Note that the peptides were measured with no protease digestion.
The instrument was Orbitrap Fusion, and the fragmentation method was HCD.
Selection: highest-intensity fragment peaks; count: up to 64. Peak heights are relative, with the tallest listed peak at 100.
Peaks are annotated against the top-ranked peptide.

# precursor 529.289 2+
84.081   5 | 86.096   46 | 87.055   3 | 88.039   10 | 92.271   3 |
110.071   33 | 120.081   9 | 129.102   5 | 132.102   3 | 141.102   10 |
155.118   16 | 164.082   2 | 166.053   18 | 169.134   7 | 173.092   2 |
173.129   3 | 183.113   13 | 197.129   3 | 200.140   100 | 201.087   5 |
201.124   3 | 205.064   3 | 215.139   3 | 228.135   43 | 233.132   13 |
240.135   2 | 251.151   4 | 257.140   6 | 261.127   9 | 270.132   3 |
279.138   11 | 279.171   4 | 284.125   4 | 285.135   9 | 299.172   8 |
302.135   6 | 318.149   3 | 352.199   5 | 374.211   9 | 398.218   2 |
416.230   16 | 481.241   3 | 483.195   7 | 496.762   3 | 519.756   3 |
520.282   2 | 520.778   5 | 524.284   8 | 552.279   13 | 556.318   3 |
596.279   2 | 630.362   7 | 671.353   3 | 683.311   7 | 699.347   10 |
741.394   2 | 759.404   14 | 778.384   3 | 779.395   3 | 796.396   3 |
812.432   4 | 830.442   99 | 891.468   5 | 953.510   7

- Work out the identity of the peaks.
  132.102 = y1 +L | 279.171 = y2 +F | 416.230 = y3 +H | 630.362 = y5 +TL | 759.404 = y6 +E | 830.442 = y7 +A | 228.135 = b2 +NI | 299.172 = b3 +A | 398.218 = y3-H2O | 741.394 = y6-H2O | 812.432 = y7-H2O | 87.055 = a1 | 200.140 = a2 | 520.282 = parent-H2O++ | 520.778 = parent-NH3++ | 173.092 = int AE-CO | 197.129 = int TL-H2O | 201.087 = int AE | 215.139 = int TL | 251.151 = int LH | 257.140 = int HF-CO | 284.125 = int AET-H2O | 285.135 = int HF | 302.135 = int AET | 352.199 = int TLH | 481.241 = int ETLH | 86.096 = L/I immonium | 110.071 = H immonium | 120.081 = F immonium

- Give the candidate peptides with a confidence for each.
    NIAETLHFL [very high]